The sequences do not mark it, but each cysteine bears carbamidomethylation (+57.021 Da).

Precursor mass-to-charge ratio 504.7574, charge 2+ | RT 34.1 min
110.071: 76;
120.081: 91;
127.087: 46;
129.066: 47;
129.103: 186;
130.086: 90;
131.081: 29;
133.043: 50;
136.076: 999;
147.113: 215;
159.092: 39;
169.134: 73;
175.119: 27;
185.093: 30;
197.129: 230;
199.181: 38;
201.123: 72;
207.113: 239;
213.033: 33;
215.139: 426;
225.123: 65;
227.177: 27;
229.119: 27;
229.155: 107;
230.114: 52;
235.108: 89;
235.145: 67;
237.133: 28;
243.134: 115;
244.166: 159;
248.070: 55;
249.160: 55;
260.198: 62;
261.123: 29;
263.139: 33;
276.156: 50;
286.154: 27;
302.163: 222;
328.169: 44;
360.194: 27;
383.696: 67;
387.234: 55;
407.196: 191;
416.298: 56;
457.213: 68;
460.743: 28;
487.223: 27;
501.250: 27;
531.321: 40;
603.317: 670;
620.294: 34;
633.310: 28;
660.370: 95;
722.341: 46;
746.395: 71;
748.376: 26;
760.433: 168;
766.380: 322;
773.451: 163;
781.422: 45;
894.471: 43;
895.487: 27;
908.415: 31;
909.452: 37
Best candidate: EIYPVMEK
Confidence: 95%
Modified residues: none; Formula: C46H73N9O14S; Mass error: +0.5 ppm; Explained intensity: 61%; Bond coverage: 5 of 7; From protein: Caspase-12 (Casp12, O08736); Measured neutral mass: 1007.500 Da; Order taken from the database: E1-I2, P4-V5
Annotation: 147.113 = y1, 276.156 = y2, 407.196 = y3, 603.317 = y5, 302.163 = y5++, 766.380 = y6, 383.696 = y6++, 243.134 = b2, 129.103 = y1-H2O, 130.086 = y1-NH3, 748.376 = y6-H2O, 225.123 = b2-H2O, 215.139 = a2, 169.134 = internal PV-CO, 197.129 = internal PV, 261.123 = internal YP, 328.169 = internal PVM, 360.194 = internal YPV, 457.213 = internal PVME, 136.076 = immonium Y

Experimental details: Sample source (organism): Mus musculus. The study asks how loss of TNFα in muscle affects myoblast differentiation and which proteins in the TNFα pathway change. Primary myoblasts from floxed control and TNFα conditional knockout mice were differentiated for 2 days, and their nuclear and cytoplasmic proteins were profiled separately. Recorded for this sample: material: primary myoblasts; genotype: floxed control (Tnf flox); time: 2 days differentiation; extract: cytoplasmic protein fraction. Digestion enzyme: trypsin. Tandem mass spectra were obtained on Orbitrap Exploris 480 by means of HCD fragmentation.